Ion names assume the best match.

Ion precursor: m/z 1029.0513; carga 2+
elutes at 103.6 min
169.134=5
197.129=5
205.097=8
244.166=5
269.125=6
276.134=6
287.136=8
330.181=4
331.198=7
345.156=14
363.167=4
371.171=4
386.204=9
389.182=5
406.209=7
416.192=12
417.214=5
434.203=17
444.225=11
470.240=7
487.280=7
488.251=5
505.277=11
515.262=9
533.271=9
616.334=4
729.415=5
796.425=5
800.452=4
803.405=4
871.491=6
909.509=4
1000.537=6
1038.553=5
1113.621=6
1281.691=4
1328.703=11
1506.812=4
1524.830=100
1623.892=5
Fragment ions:
- y2, 244.166
- y3, 331.198
- y6, 616.334
- y7, 729.415
- y8, 800.452
- y9, 871.491
- y10, 1000.537
- y11, 1113.621
- y15, 1524.830
- y16, 1623.892
- b2, 205.097
- b3, 276.134
- b4, 363.167
- b5, 434.203
- b6, 533.271
- y15-H2O, 1506.812
- b4-H2O, 345.156
- b5-H2O, 416.192
- b6-H2O, 515.262
- a5, 406.209
- a6, 505.277
- int. VP-CO, 169.134
- int. VP, 197.129
- int. GASA, 287.136
Sequence: FGASAVPVSQLEAALEGVSPK (99%)
PTMs: none | Precursor error: +1.9 ppm | Bonds covered: 13 of 20 | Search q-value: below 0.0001 | Order not shown by the fragments: F1-G2, P7-Q10, E16-V18, P20-K21

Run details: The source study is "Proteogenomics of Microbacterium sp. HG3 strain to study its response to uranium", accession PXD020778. Sample: Microbacterium sp. Conditions of this sample: strain: HG3. The proteins had been digested by trypsin. The experiment used Q Exactive HF as its mass spectrometer.